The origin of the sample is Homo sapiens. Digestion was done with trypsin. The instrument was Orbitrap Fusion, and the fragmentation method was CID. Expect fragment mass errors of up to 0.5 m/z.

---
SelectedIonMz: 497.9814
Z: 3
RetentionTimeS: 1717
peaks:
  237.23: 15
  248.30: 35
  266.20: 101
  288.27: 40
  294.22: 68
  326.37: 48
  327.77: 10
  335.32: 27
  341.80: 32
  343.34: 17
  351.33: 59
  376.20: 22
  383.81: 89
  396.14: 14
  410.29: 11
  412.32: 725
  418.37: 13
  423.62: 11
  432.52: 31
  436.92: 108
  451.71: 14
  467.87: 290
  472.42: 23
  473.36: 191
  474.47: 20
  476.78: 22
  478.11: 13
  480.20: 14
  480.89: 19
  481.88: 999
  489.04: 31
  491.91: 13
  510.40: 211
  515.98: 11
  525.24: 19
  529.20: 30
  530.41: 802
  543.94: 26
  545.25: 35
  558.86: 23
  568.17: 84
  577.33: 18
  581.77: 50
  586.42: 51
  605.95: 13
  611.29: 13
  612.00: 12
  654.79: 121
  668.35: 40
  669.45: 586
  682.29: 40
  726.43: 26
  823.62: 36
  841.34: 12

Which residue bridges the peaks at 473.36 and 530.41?
A residue mass of 57.02, that of glycine (G), matches the observed gap of 57.05.

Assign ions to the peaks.
y1 376.20; y2 473.36; y3 530.41; y5 726.43; y6 823.62; y6++ 412.32; b4 669.45; b4++ 335.32; b5++ 383.81; b6++ 432.52; b7++ 481.88; b8++ 510.40; b9++ 558.86; y2 iso1 474.47

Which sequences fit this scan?
(tmt)-APTK(ac)PPVGPK(tmt) (very strong)

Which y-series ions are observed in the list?
y1, y2, y3, y5 and y6.

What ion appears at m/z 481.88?
The signal at m/z 481.88 is annotated b7++: the first 7 residues (APTKPPV), charge 2+.